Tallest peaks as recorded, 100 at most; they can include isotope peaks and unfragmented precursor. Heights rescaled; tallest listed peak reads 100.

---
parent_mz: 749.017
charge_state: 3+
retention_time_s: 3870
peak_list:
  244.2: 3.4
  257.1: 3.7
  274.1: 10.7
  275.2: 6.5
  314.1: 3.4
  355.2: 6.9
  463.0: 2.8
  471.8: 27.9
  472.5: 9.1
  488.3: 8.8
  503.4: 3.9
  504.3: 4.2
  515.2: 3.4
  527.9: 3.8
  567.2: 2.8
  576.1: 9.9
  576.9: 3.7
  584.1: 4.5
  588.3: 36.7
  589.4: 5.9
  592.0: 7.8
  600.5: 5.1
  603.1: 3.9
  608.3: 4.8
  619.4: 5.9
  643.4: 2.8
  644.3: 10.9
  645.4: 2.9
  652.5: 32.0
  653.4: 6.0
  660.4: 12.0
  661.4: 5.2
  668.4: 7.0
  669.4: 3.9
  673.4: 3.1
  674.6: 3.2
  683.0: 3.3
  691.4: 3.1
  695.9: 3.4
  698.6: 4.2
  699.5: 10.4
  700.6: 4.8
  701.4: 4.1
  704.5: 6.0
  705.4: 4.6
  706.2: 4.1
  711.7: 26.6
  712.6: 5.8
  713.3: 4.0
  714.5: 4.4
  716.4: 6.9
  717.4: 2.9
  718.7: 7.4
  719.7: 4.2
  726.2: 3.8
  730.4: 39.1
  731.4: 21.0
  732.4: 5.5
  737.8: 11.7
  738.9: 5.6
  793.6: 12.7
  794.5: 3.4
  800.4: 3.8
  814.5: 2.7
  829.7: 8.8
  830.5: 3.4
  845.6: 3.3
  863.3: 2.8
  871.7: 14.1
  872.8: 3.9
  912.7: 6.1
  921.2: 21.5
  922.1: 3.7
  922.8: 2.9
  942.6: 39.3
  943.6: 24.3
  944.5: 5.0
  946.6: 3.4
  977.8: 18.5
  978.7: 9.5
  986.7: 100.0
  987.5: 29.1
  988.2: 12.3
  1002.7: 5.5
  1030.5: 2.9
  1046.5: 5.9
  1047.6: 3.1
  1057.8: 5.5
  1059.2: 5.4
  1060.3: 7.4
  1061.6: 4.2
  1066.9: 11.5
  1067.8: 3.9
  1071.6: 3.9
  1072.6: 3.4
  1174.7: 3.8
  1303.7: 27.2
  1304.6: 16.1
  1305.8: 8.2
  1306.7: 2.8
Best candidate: LC(+57.02)MVRPC(+57.02)EQEPEQPTDKK (prob. 0.99)
Theoretical neutral mass: 2244.0337 Da | Intensity explained: 52% | Cleavages seen: 11 of 17 | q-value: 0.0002 | Source protein: CCN family member 3 (CCN3, P48745) | Protein's organism: Homo sapiens | Observed mass: 2244.029 Da
Fragment ions: b2 = 274.1; y8^2 = 471.8; b4 = 504.3; y5 = 588.3; y5 isotope = 589.4; y10^2 = 600.5; b10^2 = 652.5; b5 = 660.4; b5 isotope = 661.4; y6-NH3 = 699.5; y6-NH3 isotope = 700.6; y17^3 = 711.7; y6 = 716.4; y6 isotope = 717.4; y13^2 = 793.6; b13^2 = 829.7; y7 = 845.6; y14^2 = 871.7; y15^2 = 921.2; y8 = 942.6; y8 isotope = 943.6; y16^2 = 986.7; b8 = 1046.5; b8 isotope = 1047.6; y17^2 = 1066.9; y9 = 1071.6; b9 = 1174.7; b10 = 1303.7; b10 isotope = 1304.6

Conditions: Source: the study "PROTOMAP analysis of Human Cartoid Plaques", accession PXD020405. This sample is of Homo sapiens origin. The peptides come from proteins digested with trypsin. Fragmentation used: CID. The fragment scans are low resolution (about ±0.5 m/z).